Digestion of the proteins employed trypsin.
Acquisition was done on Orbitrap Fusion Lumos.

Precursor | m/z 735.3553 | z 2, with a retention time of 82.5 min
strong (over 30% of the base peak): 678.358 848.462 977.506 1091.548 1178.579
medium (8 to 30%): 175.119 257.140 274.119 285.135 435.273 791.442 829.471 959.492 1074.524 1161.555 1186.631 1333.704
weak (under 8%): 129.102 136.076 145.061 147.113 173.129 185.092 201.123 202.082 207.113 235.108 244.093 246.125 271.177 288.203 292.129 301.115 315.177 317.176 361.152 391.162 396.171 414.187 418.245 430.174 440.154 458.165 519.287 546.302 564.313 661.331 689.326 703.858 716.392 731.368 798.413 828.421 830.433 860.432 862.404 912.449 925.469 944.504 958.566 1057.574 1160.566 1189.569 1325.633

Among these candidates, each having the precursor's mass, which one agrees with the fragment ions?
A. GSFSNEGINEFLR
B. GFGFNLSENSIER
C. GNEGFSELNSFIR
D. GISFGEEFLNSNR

Final answer: A, GSFSNEGINEFLR. Ion matches (b and y): 12 for A, 1 for B, 4 for C and 1 for D.

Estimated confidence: 99%
Assigned peaks: {"145.061": "b2+", "175.119": "y1+", "202.082": "int SN", "207.113": "int SF-CO", "235.108": "int SF", "244.093": "int NE", "271.177": "y2-NH3+", "274.119": "b3-H2O+", "288.203": "y2+", "292.129": "b3+", "301.115": "int NEG", "361.152": "b4-H2O+", "391.162": "int NEF", "418.245": "y3-NH3+", "435.273": "y3+", "546.302": "y4-H2O+", "564.313": "y4+", "661.331": "y5-NH3+", "678.358": "y5+", "791.442": "y6+", "848.462": "y7+", "959.492": "y8-H2O+", "977.506": "y8+", "1074.524": "y9-NH3+", "1091.548": "y9+", "1160.566": "y10-H2O+", "1161.555": "y10-NH3+", "1178.579": "y10+"}
Probably co-isolated: HFEIDLPLTTER (2+, m/z 735.88): b2+ 285.135, y6+ 716.392, y8+ 944.504, y10+ 1186.631, y11+ 1333.704